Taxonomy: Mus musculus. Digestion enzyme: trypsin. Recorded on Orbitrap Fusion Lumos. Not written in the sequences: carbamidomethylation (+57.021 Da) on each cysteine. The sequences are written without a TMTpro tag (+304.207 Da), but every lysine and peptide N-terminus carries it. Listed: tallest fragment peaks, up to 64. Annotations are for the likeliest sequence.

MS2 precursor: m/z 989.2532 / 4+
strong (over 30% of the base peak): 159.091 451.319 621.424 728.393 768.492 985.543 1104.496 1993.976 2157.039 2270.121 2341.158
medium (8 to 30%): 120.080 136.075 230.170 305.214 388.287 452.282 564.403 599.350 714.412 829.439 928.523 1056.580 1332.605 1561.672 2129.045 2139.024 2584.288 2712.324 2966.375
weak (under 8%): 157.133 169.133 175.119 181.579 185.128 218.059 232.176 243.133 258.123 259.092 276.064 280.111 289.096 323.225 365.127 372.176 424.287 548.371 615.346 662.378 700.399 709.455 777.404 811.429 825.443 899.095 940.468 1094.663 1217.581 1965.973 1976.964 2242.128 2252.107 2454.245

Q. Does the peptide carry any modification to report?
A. No, none to report.

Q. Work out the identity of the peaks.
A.
  451.319 y1
  564.403 y2
  621.424 y3
  768.492 y4
  928.523 y5
  985.543 y6
  1056.580 y7
  452.282 b1
  599.350 b2
  728.393 b3
  829.439 b4
  1104.496 b6
  1217.581 b7
  1332.605 b8
  1561.672 b10
  1993.976 b11
  2157.039 b12
  2270.121 b13
  2341.158 b14
  2454.245 b15
  2712.324 b17
  811.429 b4-H2O
  1976.964 b11-NH3
  2139.024 b12-H2O
  2252.107 b13-H2O
  424.287 a1
  700.399 a3
  1965.973 a11
  2129.045 a12
  2242.128 a13
  157.133 internal IA-CO
  185.128 internal IA
  218.059 internal GC
  243.133 internal LE
  258.123 internal WA
  259.092 internal EE
  276.064 internal CD
  289.096 internal AGC
  365.127 internal GCF
  372.176 internal LEE
  662.378 internal NDK
  709.455 internal KYI
  777.404 internal DNDK
  825.443 internal NDKY
  120.080 immonium F
  136.075 immonium Y
  159.091 immonium W
  305.214 tag ion

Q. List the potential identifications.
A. FFETCDLDNDKYIALEEWAGCFGIK
Confidence in the match: very high, 99%

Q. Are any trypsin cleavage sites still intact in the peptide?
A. Yes; the enzyme missed 1, after K11.

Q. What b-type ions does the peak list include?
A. b1, b2, b3, b4, b6, b7, b8, b10, b11, b12, b13, b14, b15 and b17.